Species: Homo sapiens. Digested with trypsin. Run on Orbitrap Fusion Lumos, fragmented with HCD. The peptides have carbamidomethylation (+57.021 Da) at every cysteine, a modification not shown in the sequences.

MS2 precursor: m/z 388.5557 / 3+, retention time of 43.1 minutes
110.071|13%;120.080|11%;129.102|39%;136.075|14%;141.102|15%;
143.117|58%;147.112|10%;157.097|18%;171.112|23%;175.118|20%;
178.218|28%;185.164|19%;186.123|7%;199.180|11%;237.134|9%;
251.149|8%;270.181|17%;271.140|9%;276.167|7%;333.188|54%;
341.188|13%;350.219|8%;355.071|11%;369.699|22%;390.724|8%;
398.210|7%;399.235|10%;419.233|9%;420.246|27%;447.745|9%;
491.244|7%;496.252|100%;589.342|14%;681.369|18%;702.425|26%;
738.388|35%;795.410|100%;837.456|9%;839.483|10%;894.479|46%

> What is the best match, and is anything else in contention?
1. VGIVGK[+114.0429]YGTR - 0.99

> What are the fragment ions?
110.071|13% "unknown";120.080|11% "unknown";129.102|39% "a2";136.075|14% "Y immonium";141.102|15% "unknown";
143.117|58% "GI-CO internal";147.112|10% "unknown";157.097|18% "b2";171.112|23% "GI internal";175.118|20% "y1";
178.218|28% "unknown";185.164|19% "unknown";186.123|7% "unknown";199.180|11% "unknown";237.134|9% "unknown";
251.149|8% "unknown";270.181|17% "b3";271.140|9% "unknown";276.167|7% "y2";333.188|54% "y3";
341.188|13% "unknown";350.219|8% "unknown";355.071|11% "unknown";369.699|22% "y5^2";390.724|8% "unknown";
398.210|7% "y6^2";399.235|10% "VGK[+114.0429] internal";419.233|9% "unknown";420.246|27% "unknown";447.745|9% "y7^2";
491.244|7% "unknown";496.252|100% "y4";589.342|14% "unknown";681.369|18% "unknown";702.425|26% "unknown";
738.388|35% "y5";795.410|100% "y6";837.456|9% "unknown";839.483|10% "unknown";894.479|46% "y7"

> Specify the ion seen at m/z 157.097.
The peak at m/z 157.097 is b2: the first 2 residues (VG), charge 1+.

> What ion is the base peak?
Identity of m/z 795.410: y6 - the last 6 residues (GKYGTR), charge 1+.

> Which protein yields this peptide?
Large ribosomal subunit protein eL43 (RPL37A, P61513), residues 8 to 17.

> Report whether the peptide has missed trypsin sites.
None.